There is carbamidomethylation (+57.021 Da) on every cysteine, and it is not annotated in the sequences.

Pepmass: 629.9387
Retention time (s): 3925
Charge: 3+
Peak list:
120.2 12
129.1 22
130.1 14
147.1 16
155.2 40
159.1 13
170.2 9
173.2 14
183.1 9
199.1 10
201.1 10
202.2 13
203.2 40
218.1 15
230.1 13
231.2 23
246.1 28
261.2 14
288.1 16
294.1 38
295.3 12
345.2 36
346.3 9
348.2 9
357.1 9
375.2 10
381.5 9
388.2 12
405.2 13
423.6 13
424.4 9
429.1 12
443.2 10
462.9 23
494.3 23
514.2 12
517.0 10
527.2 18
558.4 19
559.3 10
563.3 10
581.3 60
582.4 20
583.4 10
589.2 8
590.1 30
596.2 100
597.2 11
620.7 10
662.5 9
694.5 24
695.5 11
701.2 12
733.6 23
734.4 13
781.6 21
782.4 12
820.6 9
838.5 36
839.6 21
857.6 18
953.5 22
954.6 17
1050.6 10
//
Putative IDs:
  VMNMEESNN(deam)GSLSAEFK (confidence 90%)
Modifications: deamidation on N9
Calculated monoisotopic mass: 1886.8026 Da
Mass error: -4.4 ppm
Explained intensity: 40%
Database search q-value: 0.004
Organism: Homo sapiens
Precursor neutral mass: 1886.794 Da
Assigned peaks: 120.2 -> immonium F, 129.1 -> y1-H2O, 147.1 -> y1, 203.2 -> a2, 231.2 -> b2, 294.1 -> y2, 345.2 -> b3, 494.3 -> y4, 563.3 -> y5-H2O, 581.3 -> y5, 582.4 -> y5 iso1, 694.5 -> y6, 695.5 -> y6 iso1, 733.6 -> b14^2+, 781.6 -> y7, 838.5 -> y8, 839.6 -> y8 iso1, 953.5 -> y9, 1050.6 -> y10-NH3 or b9

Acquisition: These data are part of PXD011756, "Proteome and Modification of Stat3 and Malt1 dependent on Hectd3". The origin of the sample is Homo sapiens. Experimental condition: strain: HEK293T; material: cells; treatment: Xpress-Hectd3 co-transfection; bait: Flag-Stat3 with HA-ubiquitin; extract: anti-Flag immunoprecipitation. For digestion, trypsin was used. The measurements used LTQ FT as the mass spectrometer and HCD for fragmentation. MS2 resolution: low (0.5 m/z tolerance).